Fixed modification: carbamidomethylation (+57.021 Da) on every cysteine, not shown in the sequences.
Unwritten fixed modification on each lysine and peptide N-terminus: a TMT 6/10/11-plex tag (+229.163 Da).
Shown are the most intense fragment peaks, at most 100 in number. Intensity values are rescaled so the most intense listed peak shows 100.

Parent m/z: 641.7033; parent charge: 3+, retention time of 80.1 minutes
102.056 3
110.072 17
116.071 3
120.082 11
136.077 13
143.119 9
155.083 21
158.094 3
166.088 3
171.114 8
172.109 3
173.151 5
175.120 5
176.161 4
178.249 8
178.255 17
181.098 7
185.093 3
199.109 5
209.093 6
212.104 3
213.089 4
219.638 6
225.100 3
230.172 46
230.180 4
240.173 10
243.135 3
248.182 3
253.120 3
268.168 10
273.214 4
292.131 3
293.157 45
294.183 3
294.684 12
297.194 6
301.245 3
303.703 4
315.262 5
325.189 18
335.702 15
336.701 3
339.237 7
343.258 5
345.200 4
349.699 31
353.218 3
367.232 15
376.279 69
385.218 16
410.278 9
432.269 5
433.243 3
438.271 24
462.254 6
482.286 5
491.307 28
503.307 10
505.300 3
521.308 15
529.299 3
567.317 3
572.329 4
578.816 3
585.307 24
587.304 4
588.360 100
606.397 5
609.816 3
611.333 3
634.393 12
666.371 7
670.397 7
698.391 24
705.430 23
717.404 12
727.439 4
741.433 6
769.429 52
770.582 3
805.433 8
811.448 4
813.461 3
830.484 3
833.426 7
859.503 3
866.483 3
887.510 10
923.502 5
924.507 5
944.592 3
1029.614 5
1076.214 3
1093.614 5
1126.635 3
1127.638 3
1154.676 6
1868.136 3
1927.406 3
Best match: HAM[Oxidation]IAPGLGLEPDK - firm
Mods: oxidation on M3
Molecular formula: C80[13C]8H145N19[15N]2O24S
Monoisotopic mass: 1922.0701 Da
Error: +9.3 ppm
Explained intensity: 73%
Bonds covered: 13 of 13
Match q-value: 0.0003
From protein: Aldehyde oxidase and xanthine dehydrogenase molybdopterin binding (Dhaf_3146, B8G1B6)
Observed mass: 1922.088 Da
What each peak is: 102.056 -> Imm-E, 110.072 -> Imm-H, 143.119 -> internal-GL-CO, 155.083 -> internal-PG, 171.114 -> internal-GL, 185.093 -> internal-PD-CO, 213.089 -> internal-PD, 219.638 -> b2++, 230.172 -> intact tag, 243.135 -> internal-LE, 268.168 -> internal-PGL, 293.157 -> b3++, 294.684 -> y3++, 325.189 -> internal-PGLG, 339.237 -> a1, 349.699 -> b4++, 367.232 -> b1, 376.279 -> y1, 385.218 -> b5++, 410.278 -> a2, 438.271 -> b2, 462.254 -> b7++, 491.307 -> y2, 521.308 -> b3-CH4SO, 567.317 -> internal-PGLGLE, 585.307 -> b3, 588.360 -> y3, 634.393 -> b4-CH4SO, 670.397 -> a4, 698.391 -> b4, 705.430 -> b5-CH4SO, 717.404 -> y4, 741.433 -> a5, 769.429 -> b5, 813.461 -> y5-NH3, 830.484 -> y5, 859.503 -> b7-CH4SO, 866.483 -> b6, 887.510 -> y6, 923.502 -> b7, 924.507 -> b7 isotope, 1029.614 -> b9-CH4SO, 1093.614 -> b9, 1154.676 -> y9

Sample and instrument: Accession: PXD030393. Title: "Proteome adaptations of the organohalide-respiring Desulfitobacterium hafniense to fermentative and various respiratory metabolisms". Sampled organism(s): Desulfitobacterium hafniense DCB-2. Sample details: strain: DCB-2; material: cells; extract: OFF-Gel peptide fraction; fraction: 04. Digestion: trypsin. Fragment spectra were generated by HCD and measured on Orbitrap Fusion Lumos.